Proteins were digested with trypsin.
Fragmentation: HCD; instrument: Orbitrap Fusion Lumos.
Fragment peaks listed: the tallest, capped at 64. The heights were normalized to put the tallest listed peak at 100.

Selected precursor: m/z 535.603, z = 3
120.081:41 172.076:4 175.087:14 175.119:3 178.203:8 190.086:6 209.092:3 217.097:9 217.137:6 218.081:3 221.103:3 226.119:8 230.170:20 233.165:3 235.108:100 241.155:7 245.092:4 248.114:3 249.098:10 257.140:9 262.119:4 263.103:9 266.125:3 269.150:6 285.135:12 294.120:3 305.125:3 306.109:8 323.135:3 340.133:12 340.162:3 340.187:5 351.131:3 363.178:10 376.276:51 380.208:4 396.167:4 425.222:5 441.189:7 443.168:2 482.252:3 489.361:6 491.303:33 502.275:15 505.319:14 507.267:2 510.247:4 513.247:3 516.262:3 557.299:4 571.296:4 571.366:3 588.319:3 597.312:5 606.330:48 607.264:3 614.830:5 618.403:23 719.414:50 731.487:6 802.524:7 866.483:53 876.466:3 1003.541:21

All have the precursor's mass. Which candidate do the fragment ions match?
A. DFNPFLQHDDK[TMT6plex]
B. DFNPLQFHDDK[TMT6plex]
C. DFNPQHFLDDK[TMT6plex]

C fits best.

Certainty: 99%
Peaks accounted for:
| m/z | ion |
|---|---|
| 120.081 | imm F |
| 226.119 | internal-PQ |
| 230.170 | tag ion |
| 235.108 | a2 |
| 245.092 | b2-H2O |
| 257.140 | internal-HF-CO |
| 262.119 | internal-FN |
| 263.103 | b2 |
| 266.125 | internal-QH |
| 285.135 | internal-HF |
| 340.162 | internal-NPQ |
| 363.178 | internal-PQH |
| 376.276 | y1 |
| 491.303 | y2 |
| 502.275 | y6++ |
| 510.247 | internal-PQHF |
| 513.247 | internal-HFLD |
| 557.299 | y7-H2O++ |
| 588.319 | y3-H2O |
| 606.330 | y3 |
| 614.830 | y8++ |
| 719.414 | y4 |
| 866.483 | y5 |
| 1003.541 | y6 |